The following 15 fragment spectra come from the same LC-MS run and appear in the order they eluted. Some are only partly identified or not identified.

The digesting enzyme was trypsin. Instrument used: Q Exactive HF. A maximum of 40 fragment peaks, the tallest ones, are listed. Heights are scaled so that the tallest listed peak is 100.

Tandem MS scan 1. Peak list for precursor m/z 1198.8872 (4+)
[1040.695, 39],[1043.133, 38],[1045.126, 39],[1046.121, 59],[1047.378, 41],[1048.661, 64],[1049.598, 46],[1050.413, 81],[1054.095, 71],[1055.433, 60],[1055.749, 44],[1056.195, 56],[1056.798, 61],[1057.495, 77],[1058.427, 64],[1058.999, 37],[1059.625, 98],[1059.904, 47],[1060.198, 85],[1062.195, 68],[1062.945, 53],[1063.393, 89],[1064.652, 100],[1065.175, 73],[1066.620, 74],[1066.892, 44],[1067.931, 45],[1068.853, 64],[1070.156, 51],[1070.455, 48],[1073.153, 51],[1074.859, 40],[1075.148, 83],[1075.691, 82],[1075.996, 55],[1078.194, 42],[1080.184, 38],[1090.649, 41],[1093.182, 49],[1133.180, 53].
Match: no peptide assigned

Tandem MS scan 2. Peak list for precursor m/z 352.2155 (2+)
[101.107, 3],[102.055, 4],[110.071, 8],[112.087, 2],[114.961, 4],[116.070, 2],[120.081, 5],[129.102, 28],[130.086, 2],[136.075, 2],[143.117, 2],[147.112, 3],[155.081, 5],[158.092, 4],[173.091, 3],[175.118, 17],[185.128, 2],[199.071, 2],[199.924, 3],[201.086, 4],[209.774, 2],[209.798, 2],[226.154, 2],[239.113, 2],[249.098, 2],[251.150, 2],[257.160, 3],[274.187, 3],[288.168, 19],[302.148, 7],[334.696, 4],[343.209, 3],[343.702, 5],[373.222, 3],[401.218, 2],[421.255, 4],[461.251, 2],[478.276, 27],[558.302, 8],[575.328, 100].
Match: no peptide assigned

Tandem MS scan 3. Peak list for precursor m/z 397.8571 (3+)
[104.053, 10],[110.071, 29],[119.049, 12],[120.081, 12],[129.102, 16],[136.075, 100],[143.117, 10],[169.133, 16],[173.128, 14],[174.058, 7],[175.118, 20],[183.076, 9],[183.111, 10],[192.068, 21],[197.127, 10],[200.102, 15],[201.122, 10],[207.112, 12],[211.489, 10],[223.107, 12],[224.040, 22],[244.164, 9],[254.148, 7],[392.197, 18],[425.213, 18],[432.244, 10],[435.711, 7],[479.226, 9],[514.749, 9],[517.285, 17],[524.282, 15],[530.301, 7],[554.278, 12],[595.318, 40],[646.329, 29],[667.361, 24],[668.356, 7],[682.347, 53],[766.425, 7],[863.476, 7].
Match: no confident match

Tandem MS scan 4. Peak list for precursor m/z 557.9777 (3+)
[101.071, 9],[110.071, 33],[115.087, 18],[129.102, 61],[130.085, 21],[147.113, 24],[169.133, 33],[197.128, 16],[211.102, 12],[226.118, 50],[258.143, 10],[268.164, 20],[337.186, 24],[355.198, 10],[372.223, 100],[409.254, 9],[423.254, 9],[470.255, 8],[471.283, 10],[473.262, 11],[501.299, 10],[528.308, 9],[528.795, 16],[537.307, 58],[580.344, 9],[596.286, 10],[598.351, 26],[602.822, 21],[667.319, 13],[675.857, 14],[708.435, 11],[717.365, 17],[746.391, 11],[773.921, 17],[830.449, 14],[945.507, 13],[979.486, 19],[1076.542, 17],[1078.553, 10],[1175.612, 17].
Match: none found

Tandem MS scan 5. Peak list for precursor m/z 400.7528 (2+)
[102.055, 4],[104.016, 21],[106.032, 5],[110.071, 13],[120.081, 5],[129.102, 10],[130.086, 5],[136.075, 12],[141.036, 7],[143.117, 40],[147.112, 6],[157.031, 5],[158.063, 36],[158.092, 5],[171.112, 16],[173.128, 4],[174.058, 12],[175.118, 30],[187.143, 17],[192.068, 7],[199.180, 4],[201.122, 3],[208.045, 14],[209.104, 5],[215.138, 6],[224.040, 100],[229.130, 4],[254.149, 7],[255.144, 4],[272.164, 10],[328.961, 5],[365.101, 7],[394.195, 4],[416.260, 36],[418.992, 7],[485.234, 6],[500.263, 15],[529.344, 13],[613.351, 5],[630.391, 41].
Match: AVTLGIAR
Confidence: fairly confident
Close rivals: n/a
Matched peaks:
175.118,y1
416.260,y4
529.344,y5
630.391,y6
171.112,b2
158.092,y1-NH3
229.130,y2-NH3
254.149,b3-H2O
143.117,a2

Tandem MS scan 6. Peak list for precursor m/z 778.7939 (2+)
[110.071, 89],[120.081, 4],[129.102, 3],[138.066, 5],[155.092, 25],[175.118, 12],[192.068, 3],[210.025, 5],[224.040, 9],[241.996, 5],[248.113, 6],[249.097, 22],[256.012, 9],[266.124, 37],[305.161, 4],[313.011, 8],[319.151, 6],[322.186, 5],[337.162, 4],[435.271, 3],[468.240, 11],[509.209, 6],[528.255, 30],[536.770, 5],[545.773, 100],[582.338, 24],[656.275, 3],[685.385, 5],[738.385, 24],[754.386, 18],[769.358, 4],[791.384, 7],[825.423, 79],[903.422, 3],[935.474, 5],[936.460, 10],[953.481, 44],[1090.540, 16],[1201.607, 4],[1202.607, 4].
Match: no peptide assigned

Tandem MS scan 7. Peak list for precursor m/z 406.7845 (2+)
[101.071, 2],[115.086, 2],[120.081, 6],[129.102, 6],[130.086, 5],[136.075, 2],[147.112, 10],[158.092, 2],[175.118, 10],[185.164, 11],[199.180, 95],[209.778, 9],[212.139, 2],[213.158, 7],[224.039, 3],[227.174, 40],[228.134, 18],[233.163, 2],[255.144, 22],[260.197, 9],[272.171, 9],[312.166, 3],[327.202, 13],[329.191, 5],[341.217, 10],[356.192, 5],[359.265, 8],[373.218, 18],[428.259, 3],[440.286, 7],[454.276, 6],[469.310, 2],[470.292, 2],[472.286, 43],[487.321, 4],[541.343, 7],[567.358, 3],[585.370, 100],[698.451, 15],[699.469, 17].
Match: ILVQVLK
Confidence: fairly confident
Close rivals: n/a
Matched peaks:
147.112,y1
260.197,y2
359.265,y3
487.321,y4
699.469,y6
227.174,b2
129.102,y1-H2O
130.086,y1-NH3
469.310,y4-H2O
470.292,y4-NH3
199.180,a2
327.202,int VQV
341.217,int LVQ
440.286,int LVQV
101.071,imm(Q)

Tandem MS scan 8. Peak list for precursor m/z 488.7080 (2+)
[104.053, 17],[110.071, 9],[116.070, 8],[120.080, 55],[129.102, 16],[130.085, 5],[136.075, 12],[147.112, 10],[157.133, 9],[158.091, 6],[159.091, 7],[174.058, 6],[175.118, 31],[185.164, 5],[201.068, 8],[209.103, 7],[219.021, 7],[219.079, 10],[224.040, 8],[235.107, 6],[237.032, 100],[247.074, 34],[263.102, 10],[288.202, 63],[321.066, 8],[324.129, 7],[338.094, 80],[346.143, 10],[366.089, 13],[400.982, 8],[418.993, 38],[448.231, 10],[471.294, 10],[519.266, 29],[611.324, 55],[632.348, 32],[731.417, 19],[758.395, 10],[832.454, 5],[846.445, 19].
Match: unidentified
Several fragments fit a peptide of similar m/z: MDVLAWSR, 2+, precursor 489.25. Ions: y1 175.118, b2 247.074, b3 346.143, y3 448.231, y4 519.266, y5 632.348, y6 731.417, y7 846.445

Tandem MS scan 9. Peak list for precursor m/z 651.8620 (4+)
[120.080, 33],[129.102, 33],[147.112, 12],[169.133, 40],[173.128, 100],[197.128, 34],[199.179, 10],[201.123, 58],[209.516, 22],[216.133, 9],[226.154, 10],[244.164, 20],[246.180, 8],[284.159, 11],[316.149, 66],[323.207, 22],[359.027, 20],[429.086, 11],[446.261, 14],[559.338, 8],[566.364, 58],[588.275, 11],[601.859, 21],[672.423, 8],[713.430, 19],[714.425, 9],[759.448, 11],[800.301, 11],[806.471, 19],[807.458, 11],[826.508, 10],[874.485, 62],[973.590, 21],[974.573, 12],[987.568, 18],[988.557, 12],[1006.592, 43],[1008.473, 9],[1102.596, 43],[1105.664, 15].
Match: SLDLDSIIDAVRVQYELIAQKSK
Confidence: tentative
Close rivals: n/a
Matched peaks:
147.112,y1
874.485,y15^2+
987.568,y17^2+
201.123,b2
316.149,b3
129.102,y1-H2O
216.133,y2-H2O
173.128,a2

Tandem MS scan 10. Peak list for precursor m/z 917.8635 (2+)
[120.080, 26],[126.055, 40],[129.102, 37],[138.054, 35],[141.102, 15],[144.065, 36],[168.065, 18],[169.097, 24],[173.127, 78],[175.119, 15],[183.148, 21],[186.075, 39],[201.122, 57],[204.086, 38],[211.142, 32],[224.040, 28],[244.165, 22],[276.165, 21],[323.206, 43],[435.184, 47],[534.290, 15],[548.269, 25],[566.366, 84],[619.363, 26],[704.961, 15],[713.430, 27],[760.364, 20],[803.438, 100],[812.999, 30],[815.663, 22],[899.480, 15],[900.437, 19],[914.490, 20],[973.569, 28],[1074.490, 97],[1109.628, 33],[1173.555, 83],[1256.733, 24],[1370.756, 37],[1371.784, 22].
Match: no peptide assigned

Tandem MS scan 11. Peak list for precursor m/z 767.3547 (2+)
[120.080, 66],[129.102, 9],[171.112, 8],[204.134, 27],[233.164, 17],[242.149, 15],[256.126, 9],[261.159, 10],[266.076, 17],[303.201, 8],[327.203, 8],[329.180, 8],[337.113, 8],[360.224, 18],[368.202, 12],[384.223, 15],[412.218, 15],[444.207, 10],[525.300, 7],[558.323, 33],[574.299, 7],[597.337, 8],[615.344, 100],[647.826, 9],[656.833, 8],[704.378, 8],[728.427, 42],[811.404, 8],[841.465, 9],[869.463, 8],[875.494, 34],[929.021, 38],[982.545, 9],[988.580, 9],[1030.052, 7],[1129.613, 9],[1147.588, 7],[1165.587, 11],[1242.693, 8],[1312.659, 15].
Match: unassigned
Several fragments fit a peptide of similar m/z: AGLSDPNRPIGSFLFLGPTGVGK, 3+, precursor 767.42. Ions: y2 204.134, b3 242.149, y3 303.201, b4 329.180, y4 360.224, b5 444.207, y6 558.323, y7 615.344, y8 728.427, b8 811.404, y9 875.494, y10 988.580, b13 1312.659

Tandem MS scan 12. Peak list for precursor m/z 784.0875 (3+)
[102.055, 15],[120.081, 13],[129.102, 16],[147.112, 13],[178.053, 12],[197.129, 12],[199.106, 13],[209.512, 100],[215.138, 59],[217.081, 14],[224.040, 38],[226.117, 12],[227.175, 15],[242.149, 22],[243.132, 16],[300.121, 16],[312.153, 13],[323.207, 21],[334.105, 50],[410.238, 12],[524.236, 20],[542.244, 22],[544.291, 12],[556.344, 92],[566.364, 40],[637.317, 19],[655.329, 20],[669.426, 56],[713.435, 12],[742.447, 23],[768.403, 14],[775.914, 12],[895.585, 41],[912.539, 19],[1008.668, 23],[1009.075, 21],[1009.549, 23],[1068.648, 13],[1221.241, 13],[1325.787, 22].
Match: no reliable match

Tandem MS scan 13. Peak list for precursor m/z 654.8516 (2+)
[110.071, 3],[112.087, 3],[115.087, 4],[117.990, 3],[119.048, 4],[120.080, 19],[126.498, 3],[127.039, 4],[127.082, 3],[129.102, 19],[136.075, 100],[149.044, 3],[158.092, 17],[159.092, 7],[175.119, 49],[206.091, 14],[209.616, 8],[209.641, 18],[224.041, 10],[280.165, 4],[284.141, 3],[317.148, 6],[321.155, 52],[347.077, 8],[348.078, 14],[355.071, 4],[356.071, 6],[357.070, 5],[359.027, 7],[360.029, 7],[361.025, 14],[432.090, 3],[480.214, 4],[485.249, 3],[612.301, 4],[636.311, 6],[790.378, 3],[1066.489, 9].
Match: no confident match

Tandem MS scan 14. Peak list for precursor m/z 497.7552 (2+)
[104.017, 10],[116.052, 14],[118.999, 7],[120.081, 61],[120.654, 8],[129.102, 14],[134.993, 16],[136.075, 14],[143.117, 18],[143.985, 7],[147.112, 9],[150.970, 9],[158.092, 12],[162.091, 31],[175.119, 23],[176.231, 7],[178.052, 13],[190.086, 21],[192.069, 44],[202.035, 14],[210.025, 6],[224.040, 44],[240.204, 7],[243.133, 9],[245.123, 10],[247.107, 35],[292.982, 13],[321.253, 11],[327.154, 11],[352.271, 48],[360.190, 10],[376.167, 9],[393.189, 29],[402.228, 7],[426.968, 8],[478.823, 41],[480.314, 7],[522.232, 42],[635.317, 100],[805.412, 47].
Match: VM[+15.9949]LLMTDR
Confidence: tentative
Close rivals: n/a
Matched peaks:
175.119,y1
522.232,y4
635.317,y5
247.107,b2
360.190,b3
158.092,y1-NH3

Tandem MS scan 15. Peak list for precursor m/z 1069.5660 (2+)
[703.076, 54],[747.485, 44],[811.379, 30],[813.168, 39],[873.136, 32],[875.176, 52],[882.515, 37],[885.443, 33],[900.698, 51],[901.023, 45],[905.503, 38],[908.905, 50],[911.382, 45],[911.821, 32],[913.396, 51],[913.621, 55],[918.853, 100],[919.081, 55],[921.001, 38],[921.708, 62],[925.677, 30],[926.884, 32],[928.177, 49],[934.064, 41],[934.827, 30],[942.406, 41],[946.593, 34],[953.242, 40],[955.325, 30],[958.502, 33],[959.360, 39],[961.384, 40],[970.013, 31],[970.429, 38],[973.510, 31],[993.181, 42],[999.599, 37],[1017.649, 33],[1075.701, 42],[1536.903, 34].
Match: unassigned